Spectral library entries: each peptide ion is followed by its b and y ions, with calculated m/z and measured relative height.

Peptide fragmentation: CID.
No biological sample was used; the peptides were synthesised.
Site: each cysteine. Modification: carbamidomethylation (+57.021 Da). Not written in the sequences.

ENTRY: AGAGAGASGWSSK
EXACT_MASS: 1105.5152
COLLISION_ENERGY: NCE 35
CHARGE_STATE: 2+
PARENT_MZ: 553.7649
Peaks
(200.103) 32 = b3+,
(234.145) 40 = y2+,
(257.124) 110 = b4+,
(321.177) 186 = y3+,
(326.158) 5 = y6++,
(328.162) 314 = b5+,
(361.677) 1 = y7++,
(385.183) 48 = b6+,
(390.188) 5 = y8++,
(425.706) 11 = y9++,
(454.217) 108 = y10++,
(456.220) 80 = b7+,
(489.736) 281 = y11++,
(507.256) 78 = y4+,
(518.246) 84 = y12++,
(543.252) 39 = b8+,
(564.278) 259 = y5+,
(600.274) 18 = b9+,
(651.310) 500 = y6+,
(722.347) 245 = y7+,
(779.368) 999 = y8+,
(786.353) 100 = b10+,
(850.405) 183 = y9+,
(873.385) 41 = b11+,
(907.427) 228 = y10+,
(960.417) 27 = b12+,
(978.464) 19 = y11+,
(1035.485) 3 = y12+

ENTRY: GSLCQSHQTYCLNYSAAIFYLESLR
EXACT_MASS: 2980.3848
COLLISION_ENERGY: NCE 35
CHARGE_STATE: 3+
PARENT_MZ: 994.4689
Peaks
(288.203) 14 = y2+,
(375.235) 114 = y3+,
(390.716) 7 = y6++,
(418.175) 6 = b4+,
(464.250) 8 = y7++,
(500.219) 8 = b9++,
(504.278) 193 = y4+,
(520.792) 8 = y8++,
(546.234) 6 = b5+,
(556.311) 15 = y9++,
(617.362) 164 = y5+,
(633.266) 13 = b6+,
(635.346) 22 = y11++,
(661.766) 11 = b11++,
(718.308) 54 = b12++,
(770.325) 8 = b7+,
(773.899) 19 = y13++,
(775.330) 45 = b13++,
(780.425) 366 = y6+,
(830.441) 80 = y14++,
(856.861) 319 = b14++,
(898.384) 27 = b8+,
(900.377) 131 = b15++,
(910.456) 66 = y15++,
(927.493) 999 = y7+,
(935.896) 182 = b16++,
(971.415) 311 = b17++,
(999.431) 13 = b9+,
(1027.957) 347 = b18++,
(1040.578) 343 = y8+,
(1042.511) 75 = y17++,
(1101.491) 280 = b19++,
(1106.541) 14 = y18++,
(1111.615) 312 = y9+,
(1162.495) 70 = b10+,
(1175.070) 127 = y19++,
(1182.652) 224 = y10+,
(1183.022) 224 = b20++,
(1218.586) 12 = y20++,
(1239.564) 284 = b21++,
(1269.684) 266 = y11+,
(1282.616) 8 = y21++,
(1304.086) 75 = b22++,
(1322.525) 30 = b11+,
(1362.631) 11 = y22++,
(1404.144) 22 = b24++,
(1432.747) 61 = y12+,
(1435.609) 43 = b12+,
(1462.689) 7 = y24++,
(1546.790) 34 = y13+,
(1549.652) 23 = b13+,
(1659.874) 3 = y14+,
(1712.716) 8 = b14+,
(1819.905) 1 = y15+,
(1870.785) 1 = b16+,
(1941.822) 1 = b17+

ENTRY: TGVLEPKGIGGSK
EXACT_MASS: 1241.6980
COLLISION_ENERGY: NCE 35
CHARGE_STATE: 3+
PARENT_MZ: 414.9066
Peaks
(146.087) 1 = y3++,
(147.113) 7 = y1+,
(159.076) 167 = b2+,
(231.140) 4 = y5++,
(234.145) 3 = y2+,
(258.145) 175 = b3+,
(291.166) 4 = y3+,
(323.698) 4 = y7++,
(348.188) 30 = y4+,
(363.213) 21 = b7++,
(371.229) 40 = b4+,
(372.224) 521 = y8++,
(391.724) 7 = b8++,
(436.745) 59 = y9++,
(448.266) 4 = b9++,
(461.272) 5 = y5+,
(493.287) 999 = y10++,
(500.271) 72 = b5+,
(505.287) 4 = b11++,
(518.293) 56 = y6+,
(542.822) 867 = y11++,
(548.803) 7 = b12++,
(571.332) 608 = y12++,
(597.324) 6 = b6+,
(646.388) 5 = y7+,
(725.419) 5 = b7+,
(743.441) 76 = y8+,
(782.441) 2 = b8+,
(872.484) 6 = y9+,
(895.525) 1 = b9+,
(952.546) 1 = b10+,
(985.568) 1 = y10+,
(1009.568) 1 = b11+

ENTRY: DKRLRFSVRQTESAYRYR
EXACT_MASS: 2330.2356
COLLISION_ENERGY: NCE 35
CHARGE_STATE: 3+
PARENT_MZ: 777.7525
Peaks
(244.129) 6 = b2+,
(329.177) 9 = y4++,
(335.211) 12 = b5++,
(338.182) 66 = y2+,
(400.230) 36 = b3+,
(408.212) 54 = y6++,
(452.262) 12 = b7++,
(494.283) 12 = y3+,
(501.796) 70 = b8++,
(513.314) 20 = b4+,
(523.257) 34 = y8++,
(579.846) 117 = b9++,
(587.286) 64 = y9++,
(643.876) 132 = b10++,
(657.347) 54 = y4+,
(665.337) 245 = y10++,
(669.415) 59 = b5+,
(694.399) 98 = b11++,
(728.384) 999 = y5+,
(802.437) 39 = b13++,
(815.416) 394 = y6+,
(816.484) 175 = b6+,
(831.921) 142 = y13++,
(837.955) 52 = b14++,
(903.516) 26 = b7+,
(909.972) 57 = y14++,
(919.487) 71 = b15++,
(944.458) 72 = y7+,
(966.514) 234 = y15++,
(997.538) 98 = b16++,
(1002.584) 29 = b8+,
(1044.564) 48 = y16++,
(1045.506) 88 = y8+,
(1079.069) 416 = b17++,
(1108.612) 7 = y17++,
(1158.685) 19 = b9+,
(1173.565) 87 = y9+,
(1286.744) 4 = b10+,
(1329.666) 1 = y10+,
(1387.792) 1 = b11+,
(1428.734) 2 = y11+,
(1515.766) 1 = y12+,
(1516.834) 3 = b12+

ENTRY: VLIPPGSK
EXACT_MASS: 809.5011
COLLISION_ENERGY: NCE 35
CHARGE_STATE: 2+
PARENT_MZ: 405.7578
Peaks
(147.113) 2 = y1+,
(213.160) 581 = b2+,
(234.145) 1 = y2+,
(243.140) 1 = y5++,
(291.166) 1 = y3+,
(299.682) 92 = y6++,
(326.244) 382 = b3+,
(356.224) 10 = y7++,
(388.219) 15 = y4+,
(423.297) 4 = b4+,
(485.272) 853 = y5+,
(520.349) 2 = b5+,
(577.371) 1 = b6+,
(598.356) 999 = y6+,
(664.403) 1 = b7+,
(711.440) 27 = y7+

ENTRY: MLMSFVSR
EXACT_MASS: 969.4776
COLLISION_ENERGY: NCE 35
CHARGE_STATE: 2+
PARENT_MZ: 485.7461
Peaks
(175.119) 13 = y1+,
(245.132) 482 = b2+,
(254.648) 1 = y4++,
(262.151) 70 = y2+,
(298.164) 2 = y5++,
(361.219) 141 = y3+,
(363.684) 76 = y6++,
(376.172) 129 = b3+,
(420.226) 25 = y7++,
(463.204) 67 = b4+,
(508.288) 174 = y4+,
(595.320) 518 = y5+,
(610.273) 47 = b5+,
(709.341) 54 = b6+,
(726.360) 999 = y6+,
(796.373) 12 = b7+,
(839.444) 144 = y7+

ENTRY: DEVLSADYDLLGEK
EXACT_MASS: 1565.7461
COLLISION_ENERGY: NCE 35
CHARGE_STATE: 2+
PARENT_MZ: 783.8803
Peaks
(245.077) 119 = b2+,
(276.155) 9 = y2+,
(333.177) 140 = y3+,
(344.145) 301 = b3+,
(419.221) 3 = y7++,
(446.261) 60 = y4+,
(457.229) 189 = b4+,
(476.735) 3 = y8++,
(512.253) 5 = y9++,
(544.261) 131 = b5+,
(559.345) 61 = y5+,
(612.311) 46 = y11++,
(615.298) 101 = b6+,
(661.846) 234 = y12++,
(674.372) 164 = y6+,
(726.367) 17 = y13++,
(730.325) 170 = b7+,
(837.435) 174 = y7+,
(893.389) 67 = b8+,
(952.462) 527 = y8+,
(1008.416) 45 = b9+,
(1023.499) 443 = y9+,
(1110.531) 999 = y10+,
(1121.500) 75 = b10+,
(1223.615) 452 = y11+,
(1234.584) 168 = b11+,
(1291.605) 16 = b12+,
(1322.684) 55 = y12+,
(1420.648) 76 = b13+

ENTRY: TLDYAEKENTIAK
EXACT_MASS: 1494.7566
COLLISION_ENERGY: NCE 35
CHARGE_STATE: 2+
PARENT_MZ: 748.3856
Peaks
(215.139) 25 = b2+,
(218.150) 54 = y2+,
(330.166) 237 = b3+,
(331.234) 80 = y3+,
(338.187) 2 = y6++,
(402.235) 12 = y7++,
(411.206) 5 = b7++,
(432.282) 60 = y4+,
(466.756) 34 = y8++,
(493.229) 49 = b4+,
(502.275) 87 = y9++,
(532.748) 20 = b9++,
(546.325) 271 = y5+,
(564.266) 82 = b5+,
(583.806) 951 = y10++,
(639.814) 34 = b11++,
(641.320) 999 = y11++,
(675.333) 543 = b12++,
(675.367) 543 = y6+,
(693.309) 95 = b6+,
(697.862) 100 = y12++,
(803.462) 529 = y7+,
(821.404) 43 = b7+,
(932.505) 502 = y8+,
(950.447) 148 = b8+,
(1003.542) 598 = y9+,
(1064.490) 90 = b9+,
(1165.537) 113 = b10+,
(1166.605) 245 = y10+,
(1278.621) 161 = b11+,
(1281.632) 305 = y11+,
(1349.658) 146 = b12+,
(1394.716) 2 = y12+

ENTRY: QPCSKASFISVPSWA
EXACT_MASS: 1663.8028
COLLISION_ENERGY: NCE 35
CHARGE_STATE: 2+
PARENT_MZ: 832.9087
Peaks
(226.119) 1 = b2+,
(276.134) 78 = y2+,
(363.166) 21 = y3+,
(380.176) 1 = b7++,
(386.149) 8 = b3+,
(460.219) 999 = y4+,
(473.181) 11 = b4+,
(510.253) 8 = b9++,
(553.769) 10 = b10++,
(559.287) 100 = y5+,
(601.276) 16 = b5+,
(603.303) 13 = b11++,
(640.338) 22 = y12++,
(646.320) 112 = y6+,
(651.829) 26 = b12++,
(672.313) 25 = b6+,
(695.345) 31 = b13++,
(720.353) 53 = y13++,
(759.345) 112 = b7+,
(759.404) 112 = y7+,
(788.385) 138 = b14++,
(906.414) 41 = b8+,
(906.472) 41 = y8+,
(993.504) 20 = y9+,
(1019.498) 73 = b9+,
(1064.541) 12 = y10+,
(1106.530) 20 = b10+,
(1192.636) 19 = y11+,
(1205.598) 415 = b11+,
(1279.668) 10 = y12+,
(1302.651) 9 = b12+,
(1389.683) 12 = b13+,
(1439.699) 11 = y13+,
(1536.752) 1 = y14+